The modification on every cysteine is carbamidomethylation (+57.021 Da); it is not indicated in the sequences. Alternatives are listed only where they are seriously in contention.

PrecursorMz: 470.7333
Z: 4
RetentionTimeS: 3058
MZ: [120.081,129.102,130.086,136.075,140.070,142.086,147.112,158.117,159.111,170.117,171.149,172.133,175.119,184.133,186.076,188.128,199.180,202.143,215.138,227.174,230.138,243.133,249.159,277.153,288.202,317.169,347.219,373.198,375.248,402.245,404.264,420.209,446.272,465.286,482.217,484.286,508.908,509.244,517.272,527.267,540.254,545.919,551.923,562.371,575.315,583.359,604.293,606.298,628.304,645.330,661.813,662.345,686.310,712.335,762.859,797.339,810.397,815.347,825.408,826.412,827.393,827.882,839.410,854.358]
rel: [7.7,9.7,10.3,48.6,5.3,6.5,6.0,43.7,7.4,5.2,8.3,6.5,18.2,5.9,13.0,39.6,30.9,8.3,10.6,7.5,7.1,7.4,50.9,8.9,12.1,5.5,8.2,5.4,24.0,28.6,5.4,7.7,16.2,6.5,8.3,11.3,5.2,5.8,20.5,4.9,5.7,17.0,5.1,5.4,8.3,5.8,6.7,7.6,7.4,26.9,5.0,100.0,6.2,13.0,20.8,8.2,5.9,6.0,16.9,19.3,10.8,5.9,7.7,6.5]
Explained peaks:
175.119,y_1
288.202,y_2
402.245,y_3
517.272,y_4
645.330,y_5
839.410,y_7
420.209,y_7^2
604.293,y_10^2
661.813,y_11^2
712.335,y_12^2
762.859,y_13^2
508.908,y_13^3
551.923,y_14^3
227.174,b_2
628.304,y_5-17
199.180,a_2
509.244,y_13^3 13C
Candidate peptides:
  LLETTDRPDGHQN[Deamidated]NLR	good
  LLETTDRPDGHQNN[Deamidated]LR	speculative
Formula: C77H126N26O29
Calculated monoisotopic mass: 1878.9184 Da
Precursor error: -7.6 ppm
Matched intensity: 26%
Protein match: Importin subunit beta-1 (KPNB1, Q14974)
Precursor neutral mass: 1878.904 Da

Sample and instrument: The sample material stems from Homo sapiens. Experimental condition: run type: fraction series; strain: HEK293; material: cells; dose: 250 µg peptide; fraction: 03. Protease used: trypsin. Frag. method: HCD.